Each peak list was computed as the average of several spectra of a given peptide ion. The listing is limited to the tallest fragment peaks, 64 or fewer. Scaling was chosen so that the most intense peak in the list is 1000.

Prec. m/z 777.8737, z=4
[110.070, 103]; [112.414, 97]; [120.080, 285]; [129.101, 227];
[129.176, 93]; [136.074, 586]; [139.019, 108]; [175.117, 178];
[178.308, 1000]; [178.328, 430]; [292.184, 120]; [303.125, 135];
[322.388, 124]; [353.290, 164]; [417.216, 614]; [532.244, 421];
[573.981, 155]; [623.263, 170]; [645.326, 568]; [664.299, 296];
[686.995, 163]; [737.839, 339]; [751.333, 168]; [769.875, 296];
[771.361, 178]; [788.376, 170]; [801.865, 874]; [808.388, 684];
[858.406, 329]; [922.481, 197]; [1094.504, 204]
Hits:
* FPLHEM(ox)RDDVAFQIIN(deam)DELYLDGNAR | 90%
Molecular formula: C137H206N36O45S
Calculated monoisotopic mass: 3107.4659 Da
Explained intensity: 60%
Bonds covered: 11 of 25
Residues the ladder does not order: F1-A11, I15-D17, G23-A25
Fragment annotation: 175.12 (y(1)); 417.22 (y(4)); 532.24 (y(5)); 645.33 (y(6)); 808.39 (y(7)); 664.30 (b(11)++); 737.84 (b(12)++); 801.87 (b(13)++); 858.41 (b(14)++); 687.00 (b(17)+++); 1094.50 (b(18)++); 110.07 (immonium H); 120.08 (immonium F); 136.07 (immonium Y)

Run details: Biological source: Escherichia coli. Acquired with HCD fragmentation.